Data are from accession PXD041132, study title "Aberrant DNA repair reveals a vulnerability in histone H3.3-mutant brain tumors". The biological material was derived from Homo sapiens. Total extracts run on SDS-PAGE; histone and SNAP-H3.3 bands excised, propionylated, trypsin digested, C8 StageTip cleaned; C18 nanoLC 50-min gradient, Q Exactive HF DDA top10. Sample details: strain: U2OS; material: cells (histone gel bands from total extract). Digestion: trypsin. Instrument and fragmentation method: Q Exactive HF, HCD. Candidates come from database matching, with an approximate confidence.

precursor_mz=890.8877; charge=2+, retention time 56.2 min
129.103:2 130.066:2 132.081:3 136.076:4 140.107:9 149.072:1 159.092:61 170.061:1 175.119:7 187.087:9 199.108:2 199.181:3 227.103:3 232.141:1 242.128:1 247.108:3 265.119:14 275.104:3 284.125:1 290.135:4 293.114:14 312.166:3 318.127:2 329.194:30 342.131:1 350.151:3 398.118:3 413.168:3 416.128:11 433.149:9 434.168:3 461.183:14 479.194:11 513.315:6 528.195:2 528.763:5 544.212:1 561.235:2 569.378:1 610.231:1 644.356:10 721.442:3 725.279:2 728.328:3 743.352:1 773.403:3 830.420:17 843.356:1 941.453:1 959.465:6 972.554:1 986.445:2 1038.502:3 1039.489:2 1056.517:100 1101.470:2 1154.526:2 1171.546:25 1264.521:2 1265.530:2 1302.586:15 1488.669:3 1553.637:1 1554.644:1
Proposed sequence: EYWMDPEGEMK[Propionyl]PGR
Chance of being right: 90%
Modifications: propionylation on K11
Monoisotopic mass: 1779.7596 Da
Matched intensity: 82%
Bond coverage: 12 of 13
Residues the ladder does not order: E1-Y2
Fragment assignments:
immonium Y	136.076
immonium W	159.092
y1	175.119
PE-CO internal	199.108
PE internal	227.103
y2	232.141
a2	265.119
b2-H2O	275.104
PEG internal	284.125
WM-CO internal	290.135
b2	293.114
y3-NH3	312.166
WM internal	318.127
y3	329.194
DPE internal	342.131
YW internal	350.151
PEGE internal	413.168
b3-H2O	461.183
b3	479.194
y4	513.315
y9^2	528.763
PEGEM internal	544.212
b4	610.231
y5	644.356
PEGEMK[Propionyl] internal	728.328
y6	773.403
y7	830.420
y8-H2O	941.453
y8	959.465
y9-H2O	1038.502
y9-NH3	1039.489
y9	1056.517
y10-NH3	1154.526
y10	1171.546
y11	1302.586
y12	1488.669